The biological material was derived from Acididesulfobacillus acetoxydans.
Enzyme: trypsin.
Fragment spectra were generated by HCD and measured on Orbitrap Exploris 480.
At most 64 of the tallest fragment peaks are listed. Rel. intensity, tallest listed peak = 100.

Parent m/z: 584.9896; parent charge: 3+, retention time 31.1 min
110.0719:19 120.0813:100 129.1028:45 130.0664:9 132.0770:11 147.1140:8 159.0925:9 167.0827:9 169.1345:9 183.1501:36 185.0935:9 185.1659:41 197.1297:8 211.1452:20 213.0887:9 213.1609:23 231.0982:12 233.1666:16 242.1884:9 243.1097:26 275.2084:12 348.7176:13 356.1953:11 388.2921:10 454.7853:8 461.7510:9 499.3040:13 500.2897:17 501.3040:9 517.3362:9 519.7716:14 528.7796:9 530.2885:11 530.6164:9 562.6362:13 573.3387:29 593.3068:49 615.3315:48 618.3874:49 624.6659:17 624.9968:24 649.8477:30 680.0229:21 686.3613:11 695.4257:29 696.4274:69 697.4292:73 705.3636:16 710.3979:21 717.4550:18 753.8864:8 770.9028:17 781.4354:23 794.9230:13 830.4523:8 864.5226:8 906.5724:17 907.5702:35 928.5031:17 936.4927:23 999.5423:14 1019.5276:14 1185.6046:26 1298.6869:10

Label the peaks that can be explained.
110.0719  imm. H
120.0813  imm. F
185.1659  a2+
213.1609  b2+
356.1953  int LNQ
573.3387  y5+
593.3068  y11++
649.8477  y12++
705.3636  y13-NH3++
710.3979  y6+
770.9028  y14++
781.4354  y7+
928.5031  y8+
999.5423  y9+
1185.6046  y11+
1298.6869  y12+

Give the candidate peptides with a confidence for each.
  VLNQLGEAFAHGVLRE, 0.99

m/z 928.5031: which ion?
The signal at m/z 928.5031 is annotated y8+: the last 8 residues (FAHGVLRE), charge 1+.